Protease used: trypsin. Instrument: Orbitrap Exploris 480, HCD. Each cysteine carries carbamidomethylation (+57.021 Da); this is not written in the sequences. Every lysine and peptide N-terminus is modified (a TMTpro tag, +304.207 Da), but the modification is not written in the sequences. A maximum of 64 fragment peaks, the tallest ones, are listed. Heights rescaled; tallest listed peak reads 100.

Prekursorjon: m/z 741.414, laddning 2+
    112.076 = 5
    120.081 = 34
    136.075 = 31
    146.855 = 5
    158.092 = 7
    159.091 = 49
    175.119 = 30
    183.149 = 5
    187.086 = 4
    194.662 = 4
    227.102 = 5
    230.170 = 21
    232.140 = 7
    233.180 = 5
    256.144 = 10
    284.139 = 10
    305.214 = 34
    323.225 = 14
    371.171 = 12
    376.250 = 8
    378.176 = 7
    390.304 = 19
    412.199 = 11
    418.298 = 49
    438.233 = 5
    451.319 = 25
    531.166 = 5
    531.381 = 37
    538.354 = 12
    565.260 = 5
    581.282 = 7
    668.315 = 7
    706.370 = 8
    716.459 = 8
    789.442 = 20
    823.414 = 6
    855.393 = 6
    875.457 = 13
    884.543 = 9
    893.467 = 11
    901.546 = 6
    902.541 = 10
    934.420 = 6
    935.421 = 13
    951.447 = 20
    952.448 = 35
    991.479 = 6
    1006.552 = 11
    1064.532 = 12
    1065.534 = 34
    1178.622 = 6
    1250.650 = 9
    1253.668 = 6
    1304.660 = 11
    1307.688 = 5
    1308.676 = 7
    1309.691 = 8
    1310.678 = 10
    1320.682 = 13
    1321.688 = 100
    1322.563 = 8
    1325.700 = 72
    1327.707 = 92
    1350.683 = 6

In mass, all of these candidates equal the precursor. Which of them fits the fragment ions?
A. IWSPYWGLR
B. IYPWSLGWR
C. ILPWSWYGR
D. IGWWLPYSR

Best fit: C
Count the b and y ions that match: 4 for A, 4 for B, 9 for C and 4 for D.

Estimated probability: 99%
Fragment assignments: 136.075 -> imm(Y); 158.092 -> y1-NH3; 159.091 -> imm(W); 175.119 -> y1; 232.140 -> y2; 305.214 -> whole tag; 371.171 -> int(PWS); 378.176 -> y3-NH3; 390.304 -> a1; 418.298 -> b1; 531.381 -> b2; 581.282 -> y4; 668.315 -> y5; 901.546 -> b5; 934.420 -> y7-NH3; 951.447 -> y7; 1064.532 -> y8